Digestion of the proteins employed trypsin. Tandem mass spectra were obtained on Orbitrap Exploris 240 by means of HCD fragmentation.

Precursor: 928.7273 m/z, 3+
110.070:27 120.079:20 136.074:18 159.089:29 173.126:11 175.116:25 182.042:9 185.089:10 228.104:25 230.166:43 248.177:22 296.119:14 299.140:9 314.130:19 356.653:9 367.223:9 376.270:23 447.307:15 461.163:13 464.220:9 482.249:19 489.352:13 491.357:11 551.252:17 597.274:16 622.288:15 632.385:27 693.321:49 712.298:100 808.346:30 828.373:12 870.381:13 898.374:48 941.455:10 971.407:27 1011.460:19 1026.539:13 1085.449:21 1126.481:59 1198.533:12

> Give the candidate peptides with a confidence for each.
1. (+229.16)-HDDDWIDPTDM(+15.99)LNYDAASGTMR (confident)

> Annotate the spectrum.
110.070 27 imm H
120.079 20 ?
136.074 18 imm Y
159.089 29 imm W
173.126 11 ?
175.116 25 y1
182.042 9 ?
185.089 10 ?
228.104 25 ?
230.166 43 whole tag
248.177 22 ?
296.119 14 int. DPT-H2O
299.140 9 b3^2
314.130 19 int. DPT
356.653 9 b4^2
367.223 9 b1
376.270 23 ?
447.307 15 ?
461.163 13 int. PTDM(+15.99)
464.220 9 y4
482.249 19 b2
489.352 13 ?
491.357 11 ?
551.252 17 y5
597.274 16 b3
622.288 15 y6
632.385 27 ?
693.321 49 y7
712.298 100 b4
808.346 30 y8
828.373 12 ?
870.381 13 a5
898.374 48 b5
941.455 10 ?
971.407 27 y9
1011.460 19 b6
1026.539 13 ?
1085.449 21 y10
1126.481 59 b7
1198.533 12 y11

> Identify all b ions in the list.
b1, b2, b3, b4, b5, b6 and b7.

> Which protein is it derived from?
Chloride channel CLIC-like protein 1 (Clcc1, Q99LI2), residues 19 to 40.

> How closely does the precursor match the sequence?
That is an error of -14.5 ppm, since the calculated m/z is 928.7408.

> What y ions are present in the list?
y1, y4, y5, y6, y7, y8, y9, y10 and y11.